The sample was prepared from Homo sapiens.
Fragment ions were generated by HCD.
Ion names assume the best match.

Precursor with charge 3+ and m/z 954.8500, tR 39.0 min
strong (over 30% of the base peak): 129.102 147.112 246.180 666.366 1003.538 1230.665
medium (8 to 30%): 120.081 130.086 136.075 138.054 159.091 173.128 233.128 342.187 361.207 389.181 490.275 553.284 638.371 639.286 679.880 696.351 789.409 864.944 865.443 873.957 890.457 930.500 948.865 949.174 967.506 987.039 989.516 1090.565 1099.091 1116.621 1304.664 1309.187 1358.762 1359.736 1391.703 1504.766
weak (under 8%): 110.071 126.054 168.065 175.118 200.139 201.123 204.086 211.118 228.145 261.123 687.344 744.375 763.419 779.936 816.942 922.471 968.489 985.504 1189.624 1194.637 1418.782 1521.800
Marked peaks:
mz,ion
147.11,y1
246.18,y2
361.21,y3
789.41,y7
890.46,y8
1003.54,y9
1116.62,y10
1230.67,y11
1358.76,y12
679.88,y12^2+
779.94,y14^2+
1099.09,y20^2+
228.15,b2
342.19,b3
553.28,b5
666.37,b6
763.42,b7
989.52,b9
1090.57,b10
1189.62,b11
1304.66,b12
1391.70,b13
696.35,b13^2+
1504.77,b14
816.94,b15^2+
873.96,b16^2+
930.50,b17^2+
987.04,b18^2+
1309.19,b24^2+
129.10,y1-H2O
130.09,y1-NH3
211.12,b2-NH3
687.34,b13-H2O^2+
744.38,b14-NH3^2+
864.94,b16-H2O^2+
865.44,b16-NH3^2+
638.37,a6
949.17,parent-NH3^3+
173.13,int TV-CO
201.12,int TV
ID: ARNPNLPPETVDSLKNILTSNNIDVK - 0.99
Modified residues: none; Error: +1.2 ppm; Explained intensity: 79%; Backbone bonds with an ion: 19 of 25; Source protein: Apolipoprotein D (APOD, P05090); Precursor neutral mass: 2861.528 Da; Residues whose order the peaks leave open: A1-R2, P4-N5, P8-E9, S20-I23